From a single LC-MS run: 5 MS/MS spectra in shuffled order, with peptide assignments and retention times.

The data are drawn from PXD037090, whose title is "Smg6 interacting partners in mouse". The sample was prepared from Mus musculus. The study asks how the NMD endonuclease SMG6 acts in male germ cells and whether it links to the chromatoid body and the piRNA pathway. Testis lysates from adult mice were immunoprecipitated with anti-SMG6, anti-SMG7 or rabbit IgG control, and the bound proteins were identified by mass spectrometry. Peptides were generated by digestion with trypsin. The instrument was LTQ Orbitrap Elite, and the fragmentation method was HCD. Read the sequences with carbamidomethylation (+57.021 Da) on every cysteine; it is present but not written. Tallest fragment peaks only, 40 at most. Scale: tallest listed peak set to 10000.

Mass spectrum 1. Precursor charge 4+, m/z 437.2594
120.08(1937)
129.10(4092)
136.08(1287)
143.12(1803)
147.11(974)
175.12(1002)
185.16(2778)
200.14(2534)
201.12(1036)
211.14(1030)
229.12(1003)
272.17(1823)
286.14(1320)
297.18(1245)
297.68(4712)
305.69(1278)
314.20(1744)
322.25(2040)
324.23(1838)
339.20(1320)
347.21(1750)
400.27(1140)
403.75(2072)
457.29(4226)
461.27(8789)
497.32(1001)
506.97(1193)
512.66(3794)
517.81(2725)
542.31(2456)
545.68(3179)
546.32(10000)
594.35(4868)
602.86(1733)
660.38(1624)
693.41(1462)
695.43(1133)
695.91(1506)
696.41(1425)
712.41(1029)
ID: NLKWIGLDLVHGKPR (99%)
Assigned peaks:
175.12  y1
200.14  a2
201.12  int(LD-CO)
229.12  int(LD)
272.17  y2
286.14  int(GLD)
297.68  y5^2+
339.20  b3-NH3
347.21  y6^2+
400.27  y3
403.75  y7^2+
457.29  y4
461.27  y8^2+
506.97  y13^3+
517.81  y9^2+
542.31  b4
546.32  y10^2+
594.35  y5
602.86  y11^2+
693.41  y6
712.41  b6
Recorded at 19.5 min

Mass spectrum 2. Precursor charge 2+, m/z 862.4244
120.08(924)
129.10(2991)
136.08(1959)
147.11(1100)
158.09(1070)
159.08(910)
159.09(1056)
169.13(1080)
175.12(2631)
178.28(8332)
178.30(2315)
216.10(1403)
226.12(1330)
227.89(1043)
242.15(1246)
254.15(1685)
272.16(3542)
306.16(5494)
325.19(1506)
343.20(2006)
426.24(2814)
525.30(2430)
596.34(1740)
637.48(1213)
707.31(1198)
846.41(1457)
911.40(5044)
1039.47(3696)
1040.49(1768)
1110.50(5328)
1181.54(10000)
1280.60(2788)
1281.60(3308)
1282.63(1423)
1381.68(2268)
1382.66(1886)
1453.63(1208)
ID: TGLATVAAQGFQASDMR (99%)
Assigned peaks:
120.08  immonium F
158.09  y1-NH3
159.08  b2
175.12  y1
254.15  b3-H2O
272.16  b3
306.16  y2
325.19  b4-H2O
343.20  b4
426.24  b5-H2O
525.30  b6-H2O
596.34  b7-H2O
707.31  y6
911.40  y8
1039.47  y9
1110.50  y10
1181.54  y11
1280.60  y12
1281.60  y12 isotope
Recorded at 21.2 min

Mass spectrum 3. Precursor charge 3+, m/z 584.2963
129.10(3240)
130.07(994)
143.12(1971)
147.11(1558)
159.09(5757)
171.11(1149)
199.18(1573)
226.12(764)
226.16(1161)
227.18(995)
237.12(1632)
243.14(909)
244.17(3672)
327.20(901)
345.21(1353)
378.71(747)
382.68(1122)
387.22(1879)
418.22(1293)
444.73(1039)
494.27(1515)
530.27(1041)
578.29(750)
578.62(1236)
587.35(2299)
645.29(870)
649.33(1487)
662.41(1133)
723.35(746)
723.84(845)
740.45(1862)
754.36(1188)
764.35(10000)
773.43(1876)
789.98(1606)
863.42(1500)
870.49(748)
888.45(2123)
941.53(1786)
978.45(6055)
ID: TYRIDDVDWNKTPK (99%)
Assigned peaks:
129.10  y1-H2O
147.11  y1
159.09  immonium W
226.16  y2-H2O
237.12  a2
243.14  int(NK)
244.17  y2
327.20  y3-H2O
345.21  y3
378.71  y6-NH3^2+
382.68  b6^2+
387.22  y6^2+
444.73  y7^2+
494.27  y8^2+
530.27  int(WNKT)
578.29  precursor-H2O^3+
578.62  precursor-NH3^3+
587.35  y5
649.33  b5
754.36  b12^2+
764.35  b6
773.43  y6
863.42  b7
888.45  y7
978.45  b8
Recorded at 15.1 min

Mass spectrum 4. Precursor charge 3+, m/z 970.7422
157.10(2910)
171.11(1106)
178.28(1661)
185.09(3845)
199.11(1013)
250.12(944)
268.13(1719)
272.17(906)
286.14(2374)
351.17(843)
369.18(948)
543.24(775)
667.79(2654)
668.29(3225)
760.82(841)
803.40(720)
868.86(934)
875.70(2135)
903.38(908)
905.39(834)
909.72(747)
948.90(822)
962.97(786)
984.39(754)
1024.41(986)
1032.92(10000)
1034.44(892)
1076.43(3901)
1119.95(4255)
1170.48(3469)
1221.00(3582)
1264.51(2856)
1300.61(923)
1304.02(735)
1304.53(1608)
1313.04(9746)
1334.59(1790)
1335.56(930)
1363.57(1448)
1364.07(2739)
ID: SPTPSTTSSPCASEADSGEEECRSQPR (99%)
Assigned peaks:
157.10  a2
171.11  int(PT-CO)
185.09  b2
199.11  int(PT)
268.13  b3-H2O
272.17  y2
286.14  b3
667.79  y11^2+
668.29  y11^2+ isotope
760.82  y13^2+
803.40  y6
868.86  y15^2+
875.70  y24^3+
984.39  y17^2+
1024.41  y18-NH3^2+
1032.92  y18^2+
1076.43  y19^2+
1119.95  y20^2+
1170.48  y21^2+
1221.00  y22^2+
1264.51  y23^2+
1304.53  y24-NH3^2+
1313.04  y24^2+
1334.59  y11
1363.57  y25^2+
1364.07  y25^2+ isotope
Recorded at 9.6 min

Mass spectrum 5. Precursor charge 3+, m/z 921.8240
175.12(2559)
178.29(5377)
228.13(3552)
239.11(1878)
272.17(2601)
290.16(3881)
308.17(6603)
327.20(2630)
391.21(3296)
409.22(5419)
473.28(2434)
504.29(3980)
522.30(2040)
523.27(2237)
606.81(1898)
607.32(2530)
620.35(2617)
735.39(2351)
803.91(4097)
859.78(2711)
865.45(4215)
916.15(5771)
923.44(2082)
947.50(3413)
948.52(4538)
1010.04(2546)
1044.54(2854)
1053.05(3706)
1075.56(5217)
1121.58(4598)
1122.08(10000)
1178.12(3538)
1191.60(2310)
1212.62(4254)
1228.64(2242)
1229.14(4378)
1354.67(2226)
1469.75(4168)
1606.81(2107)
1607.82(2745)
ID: GLHTLHSANIIHGSLHQNNVFALNR (99%)
Assigned peaks:
175.12  y1
228.13  int(NI)
239.11  int(HT)
290.16  b3-H2O
308.17  b3
391.21  b4-H2O
409.22  b4
473.28  y4
504.29  b5-H2O
522.30  b5
606.81  y10^2+
607.32  y10^2+ isotope
620.35  y5
735.39  y13^2+
803.91  y14^2+
916.15  precursor-NH3^3+
947.50  y8
1044.54  b10
1053.05  y19^2+
1075.56  y9
1121.58  y20^2+
1122.08  y20^2+ isotope
1178.12  y21^2+
1212.62  y10
1228.64  y22^2+
1229.14  b23-H2O^2+
1469.75  y13
1606.81  y14
1607.82  y14 isotope
Recorded at 16.6 min